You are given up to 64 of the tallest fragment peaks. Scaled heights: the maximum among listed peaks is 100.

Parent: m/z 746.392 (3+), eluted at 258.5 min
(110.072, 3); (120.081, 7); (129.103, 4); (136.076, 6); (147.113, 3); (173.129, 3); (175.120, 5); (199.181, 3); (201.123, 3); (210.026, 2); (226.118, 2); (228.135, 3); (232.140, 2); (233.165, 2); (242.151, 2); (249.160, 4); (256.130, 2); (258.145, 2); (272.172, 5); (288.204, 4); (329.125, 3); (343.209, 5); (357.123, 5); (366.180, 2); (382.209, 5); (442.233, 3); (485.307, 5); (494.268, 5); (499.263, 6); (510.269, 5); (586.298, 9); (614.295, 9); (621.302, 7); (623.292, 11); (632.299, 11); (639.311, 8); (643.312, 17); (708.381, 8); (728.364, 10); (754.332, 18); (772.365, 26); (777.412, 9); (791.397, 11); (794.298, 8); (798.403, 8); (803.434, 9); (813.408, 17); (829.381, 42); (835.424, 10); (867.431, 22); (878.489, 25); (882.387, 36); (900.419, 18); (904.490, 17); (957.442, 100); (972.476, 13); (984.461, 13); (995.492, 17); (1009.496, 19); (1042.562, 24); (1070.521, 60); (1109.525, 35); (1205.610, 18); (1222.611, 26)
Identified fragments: y1 +R 175.120; y2 +P 272.172; y3 +A 343.209; y5 +QD 586.298; y6 +G 643.312; y7 +E 772.365; y8 +G 829.381; y9 +A 900.419; y10 +G 957.442; y11 +L 1070.521; b2 +TV 201.123; b3 +G 258.145; b9 813.408; y13-H2O 1222.611; b5-H2O 382.209; a2 173.129; LN internal 228.135; AAV internal 242.151
Possible sequences:
  TVGAALNADLAAVLGAGEGQDAPR (prob. 0.99)
PTMs: none
Chemical formula: C94H157N29O34
Theoretical neutral mass: 2236.1448 Da
Intensity explained: 43%
Backbone bonds with an ion: 13 of 23
From protein: Non-specific serine/threonine protein kinase (BN1205_015350, B9Q562)
Taxon: Toxoplasma gondii
Neutral mass: 2236.154 Da

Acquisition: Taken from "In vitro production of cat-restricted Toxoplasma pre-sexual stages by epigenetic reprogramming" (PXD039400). The study's record names Homo sapiens and Toxoplasma gondii RH. The sample: strain: RH AP2XII-1 mAID / AP2XI-2 mAID; material: infected human foreskin fibroblast cells; genotype: AP2XII-1 and AP2XI-2 conditional double knockdown (auxin-inducible degron); treatment: indole-3-acetic acid (AP2 depletion); time: 48 h; medium: DMEM with 10% fetal bovine serum. Protein digestion was performed with trypsin. Tandem mass spectra were obtained on Q Exactive HF.